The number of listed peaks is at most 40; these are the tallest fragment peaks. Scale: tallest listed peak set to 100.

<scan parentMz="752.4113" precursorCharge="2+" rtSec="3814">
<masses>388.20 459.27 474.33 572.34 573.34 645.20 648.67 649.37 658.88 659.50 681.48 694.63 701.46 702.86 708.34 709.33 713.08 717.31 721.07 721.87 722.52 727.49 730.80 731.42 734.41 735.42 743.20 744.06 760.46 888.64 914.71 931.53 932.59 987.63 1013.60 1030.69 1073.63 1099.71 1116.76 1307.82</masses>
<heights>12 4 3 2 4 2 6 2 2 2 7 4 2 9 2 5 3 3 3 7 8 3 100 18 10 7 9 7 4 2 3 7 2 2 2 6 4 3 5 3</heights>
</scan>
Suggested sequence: VPNYVK[+43.0058]TSLAPGSK
Certainty: strong
Modified residues: carbamylation on K6
Molecular formula: C67H110N18O21
Error: -0.8 ppm
Bonds covered: 9 of 13
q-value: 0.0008
Source protein: Aconitate hydratase A (citB, P09339)
Residues: 476-489
Taxon: Bacillus subtilis
Fragment annotation: 388.20: y4; 459.27: y5; 474.33: b4; 572.34: y6; 573.34: b5; 659.50: y7; 702.86: y13++; 727.49: b6-NH3; 743.20: parent-H2O++; 760.46: y8; 931.53: y9; 1013.60: y10-NH3; 1030.69: y10; 1099.71: b10-NH3; 1116.76: b10; 1307.82: y12

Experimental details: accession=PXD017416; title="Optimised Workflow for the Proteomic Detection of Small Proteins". The sample was taken from Bacillus subtilis subsp. subtilis str. 168. Sample details: strain: 168 trp+; material: cells; extract: Lys-C digest; method: LTQ Orbitrap Elite, CID. Dissociation method: CID. Expect fragment mass errors of up to 0.5 m/z.